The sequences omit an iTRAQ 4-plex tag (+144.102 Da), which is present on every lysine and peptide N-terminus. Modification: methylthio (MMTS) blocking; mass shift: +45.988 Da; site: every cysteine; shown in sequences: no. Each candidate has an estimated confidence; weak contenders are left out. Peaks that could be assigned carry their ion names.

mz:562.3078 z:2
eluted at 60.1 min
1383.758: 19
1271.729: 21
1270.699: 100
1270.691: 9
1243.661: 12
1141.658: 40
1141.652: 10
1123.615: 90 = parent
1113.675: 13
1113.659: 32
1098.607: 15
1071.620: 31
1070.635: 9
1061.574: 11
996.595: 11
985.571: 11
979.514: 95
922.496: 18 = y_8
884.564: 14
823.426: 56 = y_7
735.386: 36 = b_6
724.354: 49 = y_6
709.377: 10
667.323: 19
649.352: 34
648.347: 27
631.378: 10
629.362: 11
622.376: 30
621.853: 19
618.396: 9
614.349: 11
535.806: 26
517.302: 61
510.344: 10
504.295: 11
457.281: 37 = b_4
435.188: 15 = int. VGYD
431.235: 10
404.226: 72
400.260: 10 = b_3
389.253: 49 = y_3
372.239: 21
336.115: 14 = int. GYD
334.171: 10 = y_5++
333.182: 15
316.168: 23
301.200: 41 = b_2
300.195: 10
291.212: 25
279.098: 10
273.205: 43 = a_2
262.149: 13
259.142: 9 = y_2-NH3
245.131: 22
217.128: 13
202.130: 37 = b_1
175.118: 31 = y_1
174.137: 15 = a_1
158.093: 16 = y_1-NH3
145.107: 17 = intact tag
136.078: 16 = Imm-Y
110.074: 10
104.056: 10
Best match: GVVGYDLTR
ID confidence: 99%
PTMs: only the fixed ones | Theoretical neutral mass: 1122.6155 Da | Mass error: -12.9 ppm | Stretches of unproven order: Y5-D6, L7-T8

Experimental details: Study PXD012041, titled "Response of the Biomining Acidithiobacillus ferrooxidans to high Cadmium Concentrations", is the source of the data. The biological material was derived from Acidithiobacillus ferrooxidans ATCC 53993. The sample: strain: ATCC 53993; material: cells; itraq mix: control (114), adapted to 100 mM CdSO4 (115), 60 min shock in 75 mM CdSO4 (116). For digestion, trypsin was used. Measurements were performed with TripleTOF 5600 as the instrument.